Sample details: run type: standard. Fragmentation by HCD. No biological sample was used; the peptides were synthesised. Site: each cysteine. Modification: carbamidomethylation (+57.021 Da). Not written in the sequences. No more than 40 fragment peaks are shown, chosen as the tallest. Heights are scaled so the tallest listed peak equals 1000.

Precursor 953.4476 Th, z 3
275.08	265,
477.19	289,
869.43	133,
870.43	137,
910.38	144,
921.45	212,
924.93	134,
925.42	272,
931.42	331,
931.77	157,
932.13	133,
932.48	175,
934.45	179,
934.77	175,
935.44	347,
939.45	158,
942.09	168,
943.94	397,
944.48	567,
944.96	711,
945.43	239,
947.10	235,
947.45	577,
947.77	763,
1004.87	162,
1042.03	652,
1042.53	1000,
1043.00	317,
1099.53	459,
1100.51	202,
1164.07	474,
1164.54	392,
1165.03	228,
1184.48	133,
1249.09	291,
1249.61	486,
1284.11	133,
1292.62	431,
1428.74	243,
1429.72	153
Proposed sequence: NCSGLEDPTFGYSTGQPCILLKMNR
Match confidence: probable
Mods: only the fixed ones; Theoretical neutral mass: 2857.3197 Da; Error: +0.4 ppm; Matched intensity: 42%; Cleavages seen: 6 of 24; Neutral mass: 2857.321 Da
Marked peaks:
275.08	265 b2+,
477.19	289 n/a,
869.43	133 y15++,
870.43	137 n/a,
910.38	144 n/a,
921.45	212 n/a,
924.93	134 n/a,
925.42	272 n/a,
931.42	331 n/a,
931.77	157 n/a,
932.13	133 n/a,
932.48	175 n/a,
934.45	179 y16-NH3++,
934.77	175 n/a,
935.44	347 n/a,
939.45	158 n/a,
942.09	168 n/a,
943.94	397 n/a,
944.48	567 n/a,
944.96	711 n/a,
945.43	239 n/a,
947.10	235 n/a,
947.45	577 p-H2O+++,
947.77	763 p-NH3+++,
1004.87	162 n/a,
1042.03	652 y18++,
1042.53	1000 y18++ M+1,
1043.00	317 n/a,
1099.53	459 y19++,
1100.51	202 n/a,
1164.07	474 y20++,
1164.54	392 n/a,
1165.03	228 n/a,
1184.48	133 n/a,
1249.09	291 y22++,
1249.61	486 n/a,
1284.11	133 y23-NH3++,
1292.62	431 y23++,
1428.74	243 n/a,
1429.72	153 n/a